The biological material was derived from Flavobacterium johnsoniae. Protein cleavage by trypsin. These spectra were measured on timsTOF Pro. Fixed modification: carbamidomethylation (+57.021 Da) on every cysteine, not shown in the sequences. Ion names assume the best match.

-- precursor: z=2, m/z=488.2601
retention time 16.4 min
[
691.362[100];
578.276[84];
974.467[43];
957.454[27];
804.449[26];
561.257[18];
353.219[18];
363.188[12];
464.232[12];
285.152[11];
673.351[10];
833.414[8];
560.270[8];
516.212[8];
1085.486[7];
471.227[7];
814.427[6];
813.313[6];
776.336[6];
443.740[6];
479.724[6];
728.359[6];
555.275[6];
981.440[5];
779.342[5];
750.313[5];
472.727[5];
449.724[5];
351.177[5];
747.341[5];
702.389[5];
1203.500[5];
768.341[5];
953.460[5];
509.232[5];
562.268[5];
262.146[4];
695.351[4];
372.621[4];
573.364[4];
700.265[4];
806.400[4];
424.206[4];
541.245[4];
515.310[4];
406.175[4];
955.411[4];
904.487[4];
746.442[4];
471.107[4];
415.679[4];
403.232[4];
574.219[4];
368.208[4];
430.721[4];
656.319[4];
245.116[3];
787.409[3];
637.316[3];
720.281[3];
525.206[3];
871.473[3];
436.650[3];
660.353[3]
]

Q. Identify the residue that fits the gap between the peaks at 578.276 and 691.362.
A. Gap of 113.086 observed, consistent with residue mass 113.084 for leucine or isoleucine (L/I).

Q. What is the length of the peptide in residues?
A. 9 residues long.

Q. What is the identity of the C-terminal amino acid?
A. Lysine (K)

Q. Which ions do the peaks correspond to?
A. 363.188 y3 +TDK, 464.232 y4 +T, 578.276 y5 +N, 691.362 y6 +I, 804.449 y7 +I, 285.152 b3 +GNI, 245.116 y2-NH3, 560.270 y5-H2O, 561.257 y5-NH3, 673.351 y6-H2O, 787.409 y7-NH3

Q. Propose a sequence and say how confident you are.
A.
- GNIINTTDK	almost certain, 99%

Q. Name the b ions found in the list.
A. b3.